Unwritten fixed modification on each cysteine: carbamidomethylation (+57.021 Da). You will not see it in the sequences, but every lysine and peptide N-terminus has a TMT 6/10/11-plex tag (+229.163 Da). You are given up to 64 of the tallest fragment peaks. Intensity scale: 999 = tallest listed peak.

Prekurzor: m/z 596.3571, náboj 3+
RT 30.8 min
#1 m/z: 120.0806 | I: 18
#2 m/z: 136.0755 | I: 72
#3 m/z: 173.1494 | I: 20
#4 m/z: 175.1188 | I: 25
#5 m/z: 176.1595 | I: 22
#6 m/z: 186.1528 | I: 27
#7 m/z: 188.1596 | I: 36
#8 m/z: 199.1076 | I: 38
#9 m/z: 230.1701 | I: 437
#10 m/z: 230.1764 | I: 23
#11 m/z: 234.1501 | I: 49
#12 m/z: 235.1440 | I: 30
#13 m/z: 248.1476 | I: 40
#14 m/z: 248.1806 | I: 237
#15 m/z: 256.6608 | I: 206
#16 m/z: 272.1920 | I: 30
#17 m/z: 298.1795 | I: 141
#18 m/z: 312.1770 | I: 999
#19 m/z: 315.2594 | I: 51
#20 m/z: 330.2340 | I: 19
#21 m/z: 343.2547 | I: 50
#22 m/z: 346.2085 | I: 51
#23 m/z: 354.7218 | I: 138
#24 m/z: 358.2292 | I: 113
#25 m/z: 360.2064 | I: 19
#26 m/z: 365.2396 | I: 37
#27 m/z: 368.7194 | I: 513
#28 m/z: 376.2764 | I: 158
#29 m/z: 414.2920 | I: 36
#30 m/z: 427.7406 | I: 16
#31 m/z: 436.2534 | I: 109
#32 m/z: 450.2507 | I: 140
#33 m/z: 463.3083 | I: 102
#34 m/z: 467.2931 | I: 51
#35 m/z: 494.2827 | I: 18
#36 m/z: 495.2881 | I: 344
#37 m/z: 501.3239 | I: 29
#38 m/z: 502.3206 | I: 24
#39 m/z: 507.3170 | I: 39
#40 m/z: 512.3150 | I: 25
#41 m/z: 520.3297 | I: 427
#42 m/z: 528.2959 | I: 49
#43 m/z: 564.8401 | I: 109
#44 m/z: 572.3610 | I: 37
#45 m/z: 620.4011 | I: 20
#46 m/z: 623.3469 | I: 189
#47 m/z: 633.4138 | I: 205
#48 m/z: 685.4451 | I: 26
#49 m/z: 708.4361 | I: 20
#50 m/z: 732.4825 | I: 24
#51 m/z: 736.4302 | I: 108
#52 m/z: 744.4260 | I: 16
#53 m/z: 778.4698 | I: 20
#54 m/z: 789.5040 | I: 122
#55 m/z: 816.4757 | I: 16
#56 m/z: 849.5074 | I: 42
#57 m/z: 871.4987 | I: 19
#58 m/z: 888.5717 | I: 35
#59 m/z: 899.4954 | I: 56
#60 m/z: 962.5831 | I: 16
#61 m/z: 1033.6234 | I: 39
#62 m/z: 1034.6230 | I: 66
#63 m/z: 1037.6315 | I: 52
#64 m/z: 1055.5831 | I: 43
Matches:
- QHQLYVGVLGSK (confidence 99%)
Chemical formula: C76[13C]8H137N19[15N]2O21
Mass error: -0.7 ppm
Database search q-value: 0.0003
Species: Rattus norvegicus
Fragment annotation: 312.18 (b_3++) | 368.72 (b_4++) | 230.17 (whole tag) | 520.33 (y_3) | 495.29 (b_2) | 633.41 (y_4) | 623.35 (b_3) | 376.28 (y_1) | 450.25 (b_5++) | 789.50 (y_6) | 358.23 (b_1) | 736.43 (b_4) | 463.31 (y_2) | 136.08 (Y immonium) | 899.50 (b_5) | 467.29 (a_2) | 528.30 (b_7++) | 1055.58 (b_7) | 248.15 (b_2++) | 1033.62 (y_8-H2O) | 888.57 (y_7) | 732.48 (y_5) | 502.32 (y_3-H2O) | 708.44 (a_4) | 871.50 (a_5) | 330.23 (a_1) | 360.21 (b_4-NH3++)

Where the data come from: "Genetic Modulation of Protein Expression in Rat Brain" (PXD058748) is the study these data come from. Sample species: Rattus norvegicus. Experimental condition: material: whole brain. The peptides come from proteins digested with trypsin. Instrument: Orbitrap Fusion (fragmentation by HCD).